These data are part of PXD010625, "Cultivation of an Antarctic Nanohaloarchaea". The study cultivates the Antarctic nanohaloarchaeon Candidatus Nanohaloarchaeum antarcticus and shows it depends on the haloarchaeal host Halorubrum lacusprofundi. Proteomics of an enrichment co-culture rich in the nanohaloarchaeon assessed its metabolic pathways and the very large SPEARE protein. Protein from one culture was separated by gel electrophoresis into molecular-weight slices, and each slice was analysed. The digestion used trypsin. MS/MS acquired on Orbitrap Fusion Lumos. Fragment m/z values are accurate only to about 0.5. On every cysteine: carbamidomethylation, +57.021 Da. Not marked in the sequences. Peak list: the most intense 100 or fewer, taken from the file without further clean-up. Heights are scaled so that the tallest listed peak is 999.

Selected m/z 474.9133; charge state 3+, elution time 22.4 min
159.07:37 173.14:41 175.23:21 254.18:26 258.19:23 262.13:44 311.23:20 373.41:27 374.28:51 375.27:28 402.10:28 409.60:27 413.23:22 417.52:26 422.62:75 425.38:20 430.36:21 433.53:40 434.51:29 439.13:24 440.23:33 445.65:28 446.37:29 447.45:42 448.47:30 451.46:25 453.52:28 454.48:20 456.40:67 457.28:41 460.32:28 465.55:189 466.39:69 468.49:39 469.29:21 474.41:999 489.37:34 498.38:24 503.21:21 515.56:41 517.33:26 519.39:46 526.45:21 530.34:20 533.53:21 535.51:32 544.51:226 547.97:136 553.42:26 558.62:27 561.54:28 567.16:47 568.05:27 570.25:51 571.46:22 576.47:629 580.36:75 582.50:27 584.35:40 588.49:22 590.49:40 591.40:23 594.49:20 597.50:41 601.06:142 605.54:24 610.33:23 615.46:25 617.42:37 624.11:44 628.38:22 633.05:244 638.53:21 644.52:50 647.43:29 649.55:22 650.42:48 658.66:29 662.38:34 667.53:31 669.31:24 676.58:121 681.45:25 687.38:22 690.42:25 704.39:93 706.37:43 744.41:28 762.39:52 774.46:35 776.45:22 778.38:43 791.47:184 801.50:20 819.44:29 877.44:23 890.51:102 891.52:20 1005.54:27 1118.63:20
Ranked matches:
- ASLGGM[Oxidation]VSSKDVQK - 99%
Formula: C58H103N17O22S; Theoretical neutral mass: 1421.7184 Da; Error: -0.3 ppm; Matched intensity: 30%; Bond coverage: 10 of 13; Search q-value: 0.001
Fragment assignments: b2 at 159.07, y3 at 374.28, y12 3+ at 422.62, y4 at 489.37, y10 2+ at 547.97, y11 2+ at 576.47, y5 at 617.42, y12 2+ at 633.05, y13 2+ at 676.58, y6 at 704.39, y7 at 791.47, y8 at 890.51, y8 isotope at 891.52